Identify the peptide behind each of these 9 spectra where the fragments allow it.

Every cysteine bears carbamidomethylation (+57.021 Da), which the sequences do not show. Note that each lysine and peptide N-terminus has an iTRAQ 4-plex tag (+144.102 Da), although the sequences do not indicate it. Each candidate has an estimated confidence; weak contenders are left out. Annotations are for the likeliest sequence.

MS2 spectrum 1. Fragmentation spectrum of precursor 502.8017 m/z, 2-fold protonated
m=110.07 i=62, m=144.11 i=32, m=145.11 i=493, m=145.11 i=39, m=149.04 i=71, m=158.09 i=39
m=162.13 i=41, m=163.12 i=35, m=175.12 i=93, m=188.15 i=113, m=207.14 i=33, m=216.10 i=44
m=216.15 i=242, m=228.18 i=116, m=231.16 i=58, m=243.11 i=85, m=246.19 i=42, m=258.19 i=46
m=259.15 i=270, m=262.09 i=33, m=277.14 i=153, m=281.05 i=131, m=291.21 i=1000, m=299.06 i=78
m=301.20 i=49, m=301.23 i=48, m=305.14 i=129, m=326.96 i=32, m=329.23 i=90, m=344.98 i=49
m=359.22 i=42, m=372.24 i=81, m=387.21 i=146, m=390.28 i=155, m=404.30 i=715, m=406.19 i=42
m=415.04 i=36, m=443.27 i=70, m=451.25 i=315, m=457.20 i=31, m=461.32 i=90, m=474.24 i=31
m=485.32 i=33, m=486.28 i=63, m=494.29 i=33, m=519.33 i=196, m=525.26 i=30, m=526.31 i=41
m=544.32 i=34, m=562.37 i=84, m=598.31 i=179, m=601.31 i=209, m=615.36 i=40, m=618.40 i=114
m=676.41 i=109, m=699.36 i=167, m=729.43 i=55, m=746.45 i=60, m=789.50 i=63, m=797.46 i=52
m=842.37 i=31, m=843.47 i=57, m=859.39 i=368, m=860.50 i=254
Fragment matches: 291.21 is y1, 404.30 is y2, 461.32 is y3, 746.45 is y6, 259.15 is b1, 372.24 is b2, 601.31 is b5, 615.36 is y5-H2O, 729.43 is y6-NH3, 231.16 is a1, 494.29 is precursor-NH3(2+), 145.11 is intact tag
Peptide call: NLGDGLK [about even]

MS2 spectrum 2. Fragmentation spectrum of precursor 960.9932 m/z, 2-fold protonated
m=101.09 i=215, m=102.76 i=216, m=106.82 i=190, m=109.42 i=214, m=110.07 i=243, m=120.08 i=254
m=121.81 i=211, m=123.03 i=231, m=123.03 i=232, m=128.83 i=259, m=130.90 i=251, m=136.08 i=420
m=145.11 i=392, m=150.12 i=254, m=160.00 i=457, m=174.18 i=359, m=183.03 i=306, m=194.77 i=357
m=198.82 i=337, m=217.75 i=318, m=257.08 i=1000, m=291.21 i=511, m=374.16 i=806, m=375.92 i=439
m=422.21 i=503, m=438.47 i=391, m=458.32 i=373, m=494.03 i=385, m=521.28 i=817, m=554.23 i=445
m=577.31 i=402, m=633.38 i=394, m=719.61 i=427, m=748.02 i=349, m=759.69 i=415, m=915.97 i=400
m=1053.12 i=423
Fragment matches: nothing assigned
Peptide call: unknown

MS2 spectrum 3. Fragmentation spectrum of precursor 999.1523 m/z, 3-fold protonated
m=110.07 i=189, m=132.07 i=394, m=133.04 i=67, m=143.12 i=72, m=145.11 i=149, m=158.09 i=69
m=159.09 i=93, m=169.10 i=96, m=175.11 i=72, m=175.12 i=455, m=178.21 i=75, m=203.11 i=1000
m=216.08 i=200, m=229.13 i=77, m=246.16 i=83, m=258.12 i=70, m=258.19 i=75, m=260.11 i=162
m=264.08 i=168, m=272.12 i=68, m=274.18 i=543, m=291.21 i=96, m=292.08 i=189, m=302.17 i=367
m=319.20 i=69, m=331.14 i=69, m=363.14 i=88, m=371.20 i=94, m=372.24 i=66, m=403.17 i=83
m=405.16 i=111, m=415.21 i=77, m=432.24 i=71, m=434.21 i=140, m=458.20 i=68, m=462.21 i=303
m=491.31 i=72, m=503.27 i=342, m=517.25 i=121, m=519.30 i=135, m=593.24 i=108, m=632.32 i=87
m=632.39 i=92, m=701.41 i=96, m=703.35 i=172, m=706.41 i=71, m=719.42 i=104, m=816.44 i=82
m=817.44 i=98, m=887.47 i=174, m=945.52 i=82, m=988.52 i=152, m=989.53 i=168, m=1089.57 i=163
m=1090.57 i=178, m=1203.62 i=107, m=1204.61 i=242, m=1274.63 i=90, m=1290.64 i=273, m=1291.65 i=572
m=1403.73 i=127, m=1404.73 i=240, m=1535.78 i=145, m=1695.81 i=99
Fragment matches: nothing assigned
Peptide call: no confident match

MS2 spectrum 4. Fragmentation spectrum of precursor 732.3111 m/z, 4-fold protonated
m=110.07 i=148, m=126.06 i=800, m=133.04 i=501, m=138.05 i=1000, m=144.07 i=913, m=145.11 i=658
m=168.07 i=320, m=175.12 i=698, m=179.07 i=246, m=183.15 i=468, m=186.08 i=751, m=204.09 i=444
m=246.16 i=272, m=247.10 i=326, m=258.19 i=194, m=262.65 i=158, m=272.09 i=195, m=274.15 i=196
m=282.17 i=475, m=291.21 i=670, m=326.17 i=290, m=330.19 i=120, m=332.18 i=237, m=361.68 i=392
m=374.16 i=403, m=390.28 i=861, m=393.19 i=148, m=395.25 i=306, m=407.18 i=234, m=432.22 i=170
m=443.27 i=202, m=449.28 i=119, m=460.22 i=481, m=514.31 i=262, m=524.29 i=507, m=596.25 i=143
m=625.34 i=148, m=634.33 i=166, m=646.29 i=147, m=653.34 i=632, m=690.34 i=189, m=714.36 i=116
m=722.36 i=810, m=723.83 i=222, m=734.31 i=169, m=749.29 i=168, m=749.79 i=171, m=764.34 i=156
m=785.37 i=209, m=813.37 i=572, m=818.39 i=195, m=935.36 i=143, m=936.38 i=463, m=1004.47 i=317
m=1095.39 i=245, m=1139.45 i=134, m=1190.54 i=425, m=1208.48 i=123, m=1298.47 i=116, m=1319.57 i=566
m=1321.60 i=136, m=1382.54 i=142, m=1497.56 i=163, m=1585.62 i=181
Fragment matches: nothing assigned
Peptide call: none found

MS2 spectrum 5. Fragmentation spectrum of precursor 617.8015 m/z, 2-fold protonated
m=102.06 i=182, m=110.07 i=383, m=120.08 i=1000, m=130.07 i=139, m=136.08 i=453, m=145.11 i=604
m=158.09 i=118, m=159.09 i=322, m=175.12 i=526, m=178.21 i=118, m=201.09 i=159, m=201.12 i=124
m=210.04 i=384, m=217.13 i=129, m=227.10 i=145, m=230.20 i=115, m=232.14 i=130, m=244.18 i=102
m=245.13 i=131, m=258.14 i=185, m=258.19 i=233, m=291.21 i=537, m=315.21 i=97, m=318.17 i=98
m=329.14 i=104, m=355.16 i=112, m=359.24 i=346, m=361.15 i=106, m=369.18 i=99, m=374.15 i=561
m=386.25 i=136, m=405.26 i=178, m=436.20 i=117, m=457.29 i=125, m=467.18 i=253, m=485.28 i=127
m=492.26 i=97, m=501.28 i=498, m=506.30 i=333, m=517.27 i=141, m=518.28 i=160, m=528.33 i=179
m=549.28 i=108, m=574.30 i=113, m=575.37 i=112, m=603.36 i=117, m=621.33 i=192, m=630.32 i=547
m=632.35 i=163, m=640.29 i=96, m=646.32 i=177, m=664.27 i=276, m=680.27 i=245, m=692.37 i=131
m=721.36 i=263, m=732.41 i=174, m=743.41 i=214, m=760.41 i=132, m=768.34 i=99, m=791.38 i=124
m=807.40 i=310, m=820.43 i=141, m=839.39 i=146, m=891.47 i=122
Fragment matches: nothing assigned
Peptide call: no confident match

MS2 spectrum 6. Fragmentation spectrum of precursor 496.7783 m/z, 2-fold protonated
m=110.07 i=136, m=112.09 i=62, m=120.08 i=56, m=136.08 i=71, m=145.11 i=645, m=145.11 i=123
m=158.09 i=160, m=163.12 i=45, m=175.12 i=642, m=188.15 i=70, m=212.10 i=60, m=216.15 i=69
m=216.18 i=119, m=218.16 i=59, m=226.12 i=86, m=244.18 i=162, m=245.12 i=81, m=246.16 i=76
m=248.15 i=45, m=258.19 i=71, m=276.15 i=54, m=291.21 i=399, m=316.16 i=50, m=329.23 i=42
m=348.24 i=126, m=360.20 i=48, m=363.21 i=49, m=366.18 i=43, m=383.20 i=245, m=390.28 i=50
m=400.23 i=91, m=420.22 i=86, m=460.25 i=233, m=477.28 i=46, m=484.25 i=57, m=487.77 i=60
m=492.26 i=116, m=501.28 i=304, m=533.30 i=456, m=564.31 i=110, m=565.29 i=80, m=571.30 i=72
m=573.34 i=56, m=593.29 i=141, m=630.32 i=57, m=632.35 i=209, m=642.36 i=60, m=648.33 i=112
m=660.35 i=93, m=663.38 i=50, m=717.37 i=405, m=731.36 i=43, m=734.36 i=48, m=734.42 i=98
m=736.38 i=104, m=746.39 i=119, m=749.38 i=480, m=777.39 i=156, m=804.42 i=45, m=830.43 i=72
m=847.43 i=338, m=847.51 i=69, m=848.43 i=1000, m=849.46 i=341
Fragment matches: 175.12 is y1, 460.25 is y4, 573.34 is y5, 420.22 is b3, 533.30 is b4, 158.09 is y1-NH3, 642.36 is y6-H2O, 487.77 is precursor-H2O(2+), 112.09 is imm R-NH3, 145.11 is intact tag
Peptide call: STSLVEGR [less likely]

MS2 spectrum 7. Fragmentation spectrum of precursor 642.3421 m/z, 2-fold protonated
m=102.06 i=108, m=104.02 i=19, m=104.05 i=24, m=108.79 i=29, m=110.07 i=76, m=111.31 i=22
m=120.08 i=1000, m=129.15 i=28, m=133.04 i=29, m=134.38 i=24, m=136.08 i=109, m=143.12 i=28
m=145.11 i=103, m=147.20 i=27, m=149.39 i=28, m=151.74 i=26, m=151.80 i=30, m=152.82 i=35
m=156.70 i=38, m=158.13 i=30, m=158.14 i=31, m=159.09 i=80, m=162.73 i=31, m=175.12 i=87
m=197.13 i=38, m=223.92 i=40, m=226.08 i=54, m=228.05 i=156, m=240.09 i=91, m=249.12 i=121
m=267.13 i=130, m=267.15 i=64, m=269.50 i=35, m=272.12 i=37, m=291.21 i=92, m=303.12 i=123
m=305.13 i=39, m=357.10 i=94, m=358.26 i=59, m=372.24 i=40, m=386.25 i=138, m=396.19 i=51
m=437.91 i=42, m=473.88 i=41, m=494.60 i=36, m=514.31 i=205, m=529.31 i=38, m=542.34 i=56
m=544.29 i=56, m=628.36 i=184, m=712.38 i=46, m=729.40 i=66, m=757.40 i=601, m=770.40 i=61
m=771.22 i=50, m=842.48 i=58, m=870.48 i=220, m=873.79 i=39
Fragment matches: nothing assigned
Peptide call: no peptide assigned

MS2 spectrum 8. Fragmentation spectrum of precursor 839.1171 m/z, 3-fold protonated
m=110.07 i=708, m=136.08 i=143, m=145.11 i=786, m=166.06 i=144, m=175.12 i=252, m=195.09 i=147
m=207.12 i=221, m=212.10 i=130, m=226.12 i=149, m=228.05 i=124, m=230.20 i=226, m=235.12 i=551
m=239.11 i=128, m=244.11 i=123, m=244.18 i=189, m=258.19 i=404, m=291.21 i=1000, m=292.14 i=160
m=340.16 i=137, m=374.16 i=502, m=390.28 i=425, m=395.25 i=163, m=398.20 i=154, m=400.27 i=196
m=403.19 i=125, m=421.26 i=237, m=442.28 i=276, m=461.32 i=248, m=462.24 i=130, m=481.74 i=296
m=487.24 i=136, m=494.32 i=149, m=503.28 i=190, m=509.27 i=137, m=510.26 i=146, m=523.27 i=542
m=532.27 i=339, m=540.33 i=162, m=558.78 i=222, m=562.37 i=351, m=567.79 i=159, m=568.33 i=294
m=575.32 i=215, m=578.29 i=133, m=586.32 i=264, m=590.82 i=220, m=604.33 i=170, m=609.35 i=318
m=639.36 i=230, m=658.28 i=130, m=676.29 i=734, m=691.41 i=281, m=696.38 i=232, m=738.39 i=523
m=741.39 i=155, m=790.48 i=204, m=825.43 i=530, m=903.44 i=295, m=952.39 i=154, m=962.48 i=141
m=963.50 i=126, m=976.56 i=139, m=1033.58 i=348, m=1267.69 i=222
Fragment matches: nothing assigned
Peptide call: no reliable match

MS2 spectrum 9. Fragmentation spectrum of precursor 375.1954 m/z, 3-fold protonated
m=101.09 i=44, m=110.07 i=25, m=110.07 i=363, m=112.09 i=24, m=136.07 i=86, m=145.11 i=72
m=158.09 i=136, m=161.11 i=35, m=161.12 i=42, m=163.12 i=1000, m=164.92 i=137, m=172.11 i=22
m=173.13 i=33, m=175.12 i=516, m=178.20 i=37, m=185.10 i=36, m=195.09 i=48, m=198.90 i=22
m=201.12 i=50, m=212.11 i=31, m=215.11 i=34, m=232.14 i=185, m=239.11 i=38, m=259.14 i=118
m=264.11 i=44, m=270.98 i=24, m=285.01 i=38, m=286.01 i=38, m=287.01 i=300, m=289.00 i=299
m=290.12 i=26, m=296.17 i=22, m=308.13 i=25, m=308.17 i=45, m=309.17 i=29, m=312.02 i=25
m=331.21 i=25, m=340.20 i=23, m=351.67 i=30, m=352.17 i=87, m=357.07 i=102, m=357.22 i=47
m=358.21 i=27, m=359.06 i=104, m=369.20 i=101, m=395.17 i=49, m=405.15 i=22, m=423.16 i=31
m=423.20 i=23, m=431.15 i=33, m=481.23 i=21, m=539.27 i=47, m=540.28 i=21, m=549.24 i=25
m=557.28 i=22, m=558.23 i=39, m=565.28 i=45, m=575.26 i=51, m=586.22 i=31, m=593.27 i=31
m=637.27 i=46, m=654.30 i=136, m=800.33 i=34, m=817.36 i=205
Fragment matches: nothing assigned
Peptide call: unknown

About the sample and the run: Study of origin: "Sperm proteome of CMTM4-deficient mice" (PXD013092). The sample is from Mus musculus. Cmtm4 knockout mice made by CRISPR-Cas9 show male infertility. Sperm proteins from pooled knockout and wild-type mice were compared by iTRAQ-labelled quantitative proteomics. Sample details: material: sperm; itraq mix: Cmtm4 knockout and wild type. The proteins were cleaved with trypsin. Which instrument? Q Exactive.